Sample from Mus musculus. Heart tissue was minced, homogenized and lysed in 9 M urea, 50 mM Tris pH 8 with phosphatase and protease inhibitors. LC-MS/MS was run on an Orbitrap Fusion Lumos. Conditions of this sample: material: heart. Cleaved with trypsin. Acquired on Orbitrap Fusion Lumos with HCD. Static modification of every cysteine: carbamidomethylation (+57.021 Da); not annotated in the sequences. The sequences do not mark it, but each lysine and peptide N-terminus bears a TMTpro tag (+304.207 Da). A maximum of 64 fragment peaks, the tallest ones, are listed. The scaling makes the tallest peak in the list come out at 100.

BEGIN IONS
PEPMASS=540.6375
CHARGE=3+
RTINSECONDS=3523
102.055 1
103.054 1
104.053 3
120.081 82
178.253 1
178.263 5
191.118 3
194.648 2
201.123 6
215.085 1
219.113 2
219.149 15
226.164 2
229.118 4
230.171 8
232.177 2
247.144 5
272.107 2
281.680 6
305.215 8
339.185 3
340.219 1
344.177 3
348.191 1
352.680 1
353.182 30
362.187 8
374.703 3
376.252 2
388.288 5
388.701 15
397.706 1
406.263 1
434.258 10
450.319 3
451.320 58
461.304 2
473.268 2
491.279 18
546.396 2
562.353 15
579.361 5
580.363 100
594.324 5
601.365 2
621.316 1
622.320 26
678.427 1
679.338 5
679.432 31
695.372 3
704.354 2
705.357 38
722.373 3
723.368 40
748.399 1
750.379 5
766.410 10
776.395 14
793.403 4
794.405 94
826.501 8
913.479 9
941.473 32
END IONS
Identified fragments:
y1 451.320
y1^2 226.164
y2 580.363
y3 679.432
y3^2 340.219
y4 826.501
b1 434.258
b2 491.279
b3 622.320
b4 723.368
b5 794.405
b6 941.473
y2-H2O 562.353
y2-H2O^2 281.680
b2-H2O 473.268
b4-H2O 705.357
b5-H2O 776.395
a1 406.263
a3 594.324
a4 695.372
a5 766.410
a6 913.479
internal AF-CO 191.118
internal VE-CO 201.123
internal AF 219.113
internal FV-CO 219.149
internal VE 229.118
internal FV 247.144
immonium E 102.055
immonium M 104.053
immonium F 120.081
tag ion 305.215
Top hit: EGMTAFVEK (99%)
Modifications: only the fixed ones | Chemical formula: C60[13C]14H120N12[15N]4O21S | Intensity explained: 83% | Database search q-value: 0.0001 | Source protein: Enoyl-CoA hydratase, mitochondrial (Echs1, Q8BH95) | Residues: 274-282 | Taxon: Mus musculus